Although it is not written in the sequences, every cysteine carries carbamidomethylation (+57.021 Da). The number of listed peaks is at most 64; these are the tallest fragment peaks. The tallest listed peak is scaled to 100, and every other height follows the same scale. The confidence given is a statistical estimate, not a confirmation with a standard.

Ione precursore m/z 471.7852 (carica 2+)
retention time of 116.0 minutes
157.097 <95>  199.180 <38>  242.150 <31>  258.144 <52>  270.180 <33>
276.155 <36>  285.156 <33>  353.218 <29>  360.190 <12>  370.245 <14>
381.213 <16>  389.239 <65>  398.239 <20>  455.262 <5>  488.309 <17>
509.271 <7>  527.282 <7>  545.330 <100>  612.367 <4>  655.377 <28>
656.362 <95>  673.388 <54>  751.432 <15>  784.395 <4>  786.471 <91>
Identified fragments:
mz,ion
276.155,y2
389.239,y3
488.309,y4
545.330,y5
673.388,y6
786.471,y7
157.097,b1
270.180,b2
398.239,b3
455.262,b4
258.144,y2-H2O
655.377,y6-H2O
656.362,y6-NH3
381.213,b3-NH3
370.245,a3
242.150,internal LQ
285.156,internal QGV
ID: [+43.0058]-ILQGVLEK
Est. probability: 90%
Modified residues: carbamylation on the N-terminus | Chemical formula: C42H75N11O13 | Monoisotopic mass: 941.5546 Da | Error: +1.3 ppm | Intensity explained: 87% | Cleavages seen: 6 of 7 | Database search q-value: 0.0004 | Neutral mass: 941.556 Da

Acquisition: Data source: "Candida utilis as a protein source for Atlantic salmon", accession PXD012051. Sample species: Salmo salar. Plasma diluted to 40 µg protein, in-solution trypsin digestion, ZipTip C18 cleanup; nanoLC on 50 cm Acclaim PepMap C18 coupled to Q Exactive, DDA top-10 HCD, label-free MS1 quantification with MaxQuant. Conditions of this sample: material: blood plasma. Peptides were generated by digestion with trypsin. Spectrometer: Q Exactive.